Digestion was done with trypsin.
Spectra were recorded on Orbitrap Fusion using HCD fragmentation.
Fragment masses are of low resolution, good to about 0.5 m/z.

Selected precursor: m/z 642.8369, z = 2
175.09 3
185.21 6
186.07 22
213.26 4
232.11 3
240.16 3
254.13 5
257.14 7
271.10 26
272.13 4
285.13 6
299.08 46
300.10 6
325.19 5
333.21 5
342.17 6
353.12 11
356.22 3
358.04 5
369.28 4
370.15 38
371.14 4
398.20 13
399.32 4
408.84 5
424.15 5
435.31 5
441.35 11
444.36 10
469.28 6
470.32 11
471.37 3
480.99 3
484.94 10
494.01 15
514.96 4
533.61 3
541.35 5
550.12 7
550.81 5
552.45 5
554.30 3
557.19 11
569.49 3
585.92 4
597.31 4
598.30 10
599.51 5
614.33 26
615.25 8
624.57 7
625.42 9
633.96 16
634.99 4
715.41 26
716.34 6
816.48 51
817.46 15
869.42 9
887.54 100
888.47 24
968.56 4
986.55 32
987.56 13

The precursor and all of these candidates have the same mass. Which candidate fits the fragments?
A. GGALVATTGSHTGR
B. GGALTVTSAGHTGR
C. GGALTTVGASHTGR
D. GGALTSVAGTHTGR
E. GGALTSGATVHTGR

A, sequence GGALVATTGSHTGR.

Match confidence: firm, 99%
Peak annotations:
ion	m/z
y9+	887.54
y8+	816.48
b4+	299.08
y10+	986.55
y6+	614.33
y7+	715.41
y9+ 13C	888.47
b3+	186.07
parent-H2O++	633.96
y10++	494.01
y8+ 13C	817.46
b5+	398.20
y10+ 13C	987.56
y5+	557.19
a6+	441.35
y4+	470.32
y9++	444.36
y10-H2O++	484.94
y9-H2O+	869.42
y6+ 13C	615.25
y7+ 13C	716.34
b6+	469.28
y3+	333.21
y10-H2O+	968.56
y12++	585.92
b5+ 13C	399.32
y6-NH3+	597.31
y2+	232.11
y1+	175.09
y4+ 13C	471.37